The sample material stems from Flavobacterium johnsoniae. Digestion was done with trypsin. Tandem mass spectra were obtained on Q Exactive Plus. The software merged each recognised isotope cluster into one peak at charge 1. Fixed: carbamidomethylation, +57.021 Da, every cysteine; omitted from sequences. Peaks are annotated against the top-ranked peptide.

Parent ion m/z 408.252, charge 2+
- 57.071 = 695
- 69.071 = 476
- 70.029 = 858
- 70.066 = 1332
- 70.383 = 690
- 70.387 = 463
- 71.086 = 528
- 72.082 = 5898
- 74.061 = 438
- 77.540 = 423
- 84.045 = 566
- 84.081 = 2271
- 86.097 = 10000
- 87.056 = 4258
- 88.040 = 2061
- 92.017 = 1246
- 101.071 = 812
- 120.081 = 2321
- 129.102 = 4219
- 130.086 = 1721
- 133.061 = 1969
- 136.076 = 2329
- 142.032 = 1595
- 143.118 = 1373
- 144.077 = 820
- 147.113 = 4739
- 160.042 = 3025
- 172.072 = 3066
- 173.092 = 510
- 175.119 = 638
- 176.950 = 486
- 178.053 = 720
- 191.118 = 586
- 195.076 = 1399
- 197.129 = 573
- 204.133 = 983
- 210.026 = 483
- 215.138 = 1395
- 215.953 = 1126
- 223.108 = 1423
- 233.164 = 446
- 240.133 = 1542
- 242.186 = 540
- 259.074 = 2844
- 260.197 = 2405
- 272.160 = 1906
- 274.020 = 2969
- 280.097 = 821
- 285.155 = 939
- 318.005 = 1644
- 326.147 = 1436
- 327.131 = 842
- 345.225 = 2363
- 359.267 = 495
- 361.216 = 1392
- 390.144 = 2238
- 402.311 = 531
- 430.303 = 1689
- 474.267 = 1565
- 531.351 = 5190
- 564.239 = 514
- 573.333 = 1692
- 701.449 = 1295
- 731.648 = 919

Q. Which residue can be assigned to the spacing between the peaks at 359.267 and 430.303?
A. Peak-to-peak difference 71.036; matches alanine (A), residue mass 71.037.

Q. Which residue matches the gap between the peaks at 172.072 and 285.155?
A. Subtraction gives 113.083, which matches the residue mass of leucine or isoleucine (L/I) (113.084).

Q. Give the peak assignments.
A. 147.113 -> y_1, 260.197 -> y_2, 359.267 -> y_3, 430.303 -> y_4, 531.351 -> y_5, 701.449 -> y_7, 172.072 -> b_2, 285.155 -> b_3, 129.102 -> y_1-18, 130.086 -> y_1-17, 242.186 -> y_2-18, 87.056 -> a_1, 144.077 -> a_2, 272.160 -> int(GIT), 72.082 -> imm V, 74.061 -> imm T, 84.081 -> imm K-17, 86.097 -> imm L/I

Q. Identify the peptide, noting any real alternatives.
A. NGITAVLK
Confidence in the match: 99%

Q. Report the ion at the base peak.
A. What appears at m/z 86.097 is imm L/I, namely the immonium ion of leucine or isoleucine.

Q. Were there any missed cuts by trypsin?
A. Missed cleavages: none.